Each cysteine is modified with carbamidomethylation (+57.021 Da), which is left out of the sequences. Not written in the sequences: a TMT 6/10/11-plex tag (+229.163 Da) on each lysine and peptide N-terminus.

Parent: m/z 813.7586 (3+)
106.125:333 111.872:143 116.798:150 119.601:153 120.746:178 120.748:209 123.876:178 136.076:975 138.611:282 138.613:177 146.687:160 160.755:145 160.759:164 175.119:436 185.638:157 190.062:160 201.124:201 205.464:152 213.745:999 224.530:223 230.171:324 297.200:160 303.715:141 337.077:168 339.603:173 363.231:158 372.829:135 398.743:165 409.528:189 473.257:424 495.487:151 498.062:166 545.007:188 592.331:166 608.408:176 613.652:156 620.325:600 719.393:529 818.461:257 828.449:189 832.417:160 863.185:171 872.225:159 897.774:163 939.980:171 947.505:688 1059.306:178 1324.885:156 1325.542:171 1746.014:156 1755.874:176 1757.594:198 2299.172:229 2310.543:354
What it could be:
  NEFVVEYVGDLISIGEAAER - very likely
Mods: only the fixed ones; Chemical formula: C106[13C]4H172N25[15N]O36; Precursor error: +0.3 ppm; Explained intensity: 34%; Bond coverage: 7 of 19; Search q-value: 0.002; Protein match: Histone-lysine N-methyltransferase Set8 (Set8, Q9VFK6); Protein positions: 578-597
Assigned peaks:
106.125 333 none
111.872 143 none
116.798 150 none
119.601 153 none
120.746 178 none
120.748 209 none
123.876 178 none
136.076 975 imm(Y)
138.611 282 none
138.613 177 none
146.687 160 none
160.755 145 none
160.759 164 none
175.119 436 y(1)
185.638 157 none
190.062 160 none
201.124 201 none
205.464 152 none
213.745 999 none
224.530 223 none
230.171 324 cleaved tag
297.200 160 none
303.715 141 none
337.077 168 none
339.603 173 none
363.231 158 none
372.829 135 none
398.743 165 none
409.528 189 none
473.257 424 b(2)
495.487 151 none
498.062 166 none
545.007 188 none
592.331 166 a(3)
608.408 176 none
613.652 156 none
620.325 600 b(3)
719.393 529 b(4)
818.461 257 b(5)
828.449 189 none
832.417 160 y(8)
863.185 171 none
872.225 159 none
897.774 163 none
939.980 171 none
947.505 688 b(6)
1059.306 178 none
1324.885 156 none
1325.542 171 none
1746.014 156 none
1755.874 176 none
1757.594 198 none
2299.172 229 none
2310.543 354 none

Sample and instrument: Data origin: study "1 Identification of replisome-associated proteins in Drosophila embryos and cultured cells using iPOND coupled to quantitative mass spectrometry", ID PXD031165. The sample under study is from Drosophila melanogaster. Sample conditions: material: whole embryos; time: 3-5 h after egg laying (post-MZT); extract: iPOND streptavidin pull-down of EdU-labelled nascent chromatin; multiplexed conditions: EdU pulse and thymidine chase replicates. The protein sample was treated with trypsin for digestion. Fragmentation | HCD.